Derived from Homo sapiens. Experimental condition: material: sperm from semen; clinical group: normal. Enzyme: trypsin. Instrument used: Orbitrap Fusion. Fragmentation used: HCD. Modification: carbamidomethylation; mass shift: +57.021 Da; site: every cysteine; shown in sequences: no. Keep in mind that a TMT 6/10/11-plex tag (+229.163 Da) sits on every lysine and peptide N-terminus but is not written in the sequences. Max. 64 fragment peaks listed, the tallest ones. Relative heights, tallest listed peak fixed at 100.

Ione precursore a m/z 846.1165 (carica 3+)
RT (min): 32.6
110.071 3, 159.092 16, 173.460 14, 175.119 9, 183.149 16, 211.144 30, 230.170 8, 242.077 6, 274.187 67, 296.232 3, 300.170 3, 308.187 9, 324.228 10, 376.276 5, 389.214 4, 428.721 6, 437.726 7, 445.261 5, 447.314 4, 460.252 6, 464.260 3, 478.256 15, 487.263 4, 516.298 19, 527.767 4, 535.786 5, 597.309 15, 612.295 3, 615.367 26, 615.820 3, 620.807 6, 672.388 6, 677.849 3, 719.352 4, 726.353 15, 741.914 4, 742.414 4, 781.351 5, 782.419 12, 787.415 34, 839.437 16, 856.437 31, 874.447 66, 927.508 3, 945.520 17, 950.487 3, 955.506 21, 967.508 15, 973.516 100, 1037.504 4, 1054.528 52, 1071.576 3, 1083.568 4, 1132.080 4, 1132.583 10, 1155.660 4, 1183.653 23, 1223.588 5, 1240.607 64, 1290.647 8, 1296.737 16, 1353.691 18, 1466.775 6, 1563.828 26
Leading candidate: SQAVGDSVPLIWSQLEHADVR
Posterior probability: 0.99
Modified residues: only the fixed ones | Elemental formula: C109[13C]4H179N30[15N]O35 | Monoisotopic mass: 2535.3284 Da | Precursor error: -0.3 ppm | Cleavages seen: 18 of 20 | Species: Homo sapiens | Measured neutral mass: 2535.328 Da
Peaks accounted for:
y1: 175.119
y2: 274.187
y3: 389.214
y4: 460.252
y5: 597.309
y6: 726.353
y7: 839.437
y9: 1054.528
y9^2: 527.767
y10: 1240.607
y10^2: 620.807
y11: 1353.691
y12: 1466.775
y13: 1563.828
y13^2: 782.419
b2: 445.261
b3: 516.298
b4: 615.367
b5: 672.388
b6: 787.415
b7: 874.447
b8: 973.516
b10: 1183.653
b11: 1296.737
b19^2: 1132.080
y9-NH3: 1037.504
y10-NH3: 1223.588
y10-NH3^2: 612.295
b7-H2O: 856.437
b8-H2O: 955.506
a8: 945.520
a10: 1155.660
int PL-CO: 183.149
int PL: 211.144
int IW: 300.170
int PLI: 324.228
imm. H: 110.071
imm. W: 159.092
intact tag: 230.170
b19^2+i: 1132.583